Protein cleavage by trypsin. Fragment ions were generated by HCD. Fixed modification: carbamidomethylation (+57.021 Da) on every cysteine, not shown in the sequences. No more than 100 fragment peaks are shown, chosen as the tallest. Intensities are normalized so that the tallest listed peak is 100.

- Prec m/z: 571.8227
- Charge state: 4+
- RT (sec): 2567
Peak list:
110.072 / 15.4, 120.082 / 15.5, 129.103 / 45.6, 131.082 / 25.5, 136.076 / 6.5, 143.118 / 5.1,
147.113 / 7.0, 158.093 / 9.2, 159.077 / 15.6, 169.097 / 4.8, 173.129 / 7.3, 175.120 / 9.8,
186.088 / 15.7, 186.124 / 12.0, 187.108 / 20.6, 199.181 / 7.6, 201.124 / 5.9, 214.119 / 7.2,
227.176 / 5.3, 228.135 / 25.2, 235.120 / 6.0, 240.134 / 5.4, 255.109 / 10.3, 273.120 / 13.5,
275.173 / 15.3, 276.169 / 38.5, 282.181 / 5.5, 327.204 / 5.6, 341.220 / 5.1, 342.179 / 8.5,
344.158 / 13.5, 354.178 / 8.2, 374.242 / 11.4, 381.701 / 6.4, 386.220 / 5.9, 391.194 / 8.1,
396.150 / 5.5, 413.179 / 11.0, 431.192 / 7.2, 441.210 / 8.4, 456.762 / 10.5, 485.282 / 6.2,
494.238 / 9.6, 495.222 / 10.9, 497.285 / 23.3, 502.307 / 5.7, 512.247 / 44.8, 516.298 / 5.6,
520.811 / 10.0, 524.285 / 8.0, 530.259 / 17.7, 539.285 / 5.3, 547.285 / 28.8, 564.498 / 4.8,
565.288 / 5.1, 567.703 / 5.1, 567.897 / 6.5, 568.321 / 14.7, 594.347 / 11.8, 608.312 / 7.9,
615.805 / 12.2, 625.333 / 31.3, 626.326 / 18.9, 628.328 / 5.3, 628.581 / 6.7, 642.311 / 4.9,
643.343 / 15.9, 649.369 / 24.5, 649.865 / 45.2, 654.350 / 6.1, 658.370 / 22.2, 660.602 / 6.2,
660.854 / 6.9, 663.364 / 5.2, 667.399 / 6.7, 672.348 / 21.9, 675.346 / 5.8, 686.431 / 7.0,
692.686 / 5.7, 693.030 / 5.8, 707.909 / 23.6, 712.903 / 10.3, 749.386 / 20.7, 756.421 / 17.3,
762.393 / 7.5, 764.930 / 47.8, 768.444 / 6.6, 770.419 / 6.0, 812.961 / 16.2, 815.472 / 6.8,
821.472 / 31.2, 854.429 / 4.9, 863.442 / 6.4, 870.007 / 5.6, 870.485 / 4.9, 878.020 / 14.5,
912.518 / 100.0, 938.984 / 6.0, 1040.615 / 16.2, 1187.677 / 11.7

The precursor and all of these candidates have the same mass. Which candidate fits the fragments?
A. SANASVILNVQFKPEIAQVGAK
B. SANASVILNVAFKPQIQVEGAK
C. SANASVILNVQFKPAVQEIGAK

A - SANASVILNVQFKPEIAQVGAK. Tally of matched b and y ions: 24 for A, 15 for B and 22 for C.

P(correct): 99%
Peak annotations: 120.082 (imm. F) | 129.103 (y1-H2O+) | 131.082 (a2+) | 147.113 (y1+) | 158.093 (internal AN-CO) | 159.077 (b2+) | 169.097 (internal SV-H2O) | 186.088 (internal AN) | 186.124 (internal NV-CO) | 187.108 (internal SV) | 199.181 (internal IL-CO) | 201.124 (y2-NH3+) | 214.119 (internal NV) | 227.176 (internal IL) | 228.135 (internal LN) | 255.109 (b3-H2O+) | 273.120 (b3+) | 275.173 (y3+) | 327.204 (internal LNV) | 341.220 (internal ILN) | 342.179 (internal NVQ) | 344.158 (b4+) | 374.242 (y4+) | 413.179 (b5-H2O+) | 431.192 (b5+) | 456.762 (y9++) | 502.307 (y5+) | 512.247 (b6-H2O+) | 520.811 (y10++) | 530.259 (b6+) | 539.285 (internal PEIAQ) | 594.347 (y11++) | 625.333 (b7-H2O+) | 643.343 (b7+) | 649.369 (y12-H2O++) | 649.865 (y12-NH3++) | 658.370 (y12++) | 686.431 (y7+) | 707.909 (y13++) | 756.421 (b8+) | 764.930 (y14++) | 812.961 (y15-NH3++) | 815.472 (y8+) | 821.472 (y15++) | 878.020 (y16++) | 912.518 (y9+) | 1040.615 (y10+) | 1187.677 (y11+)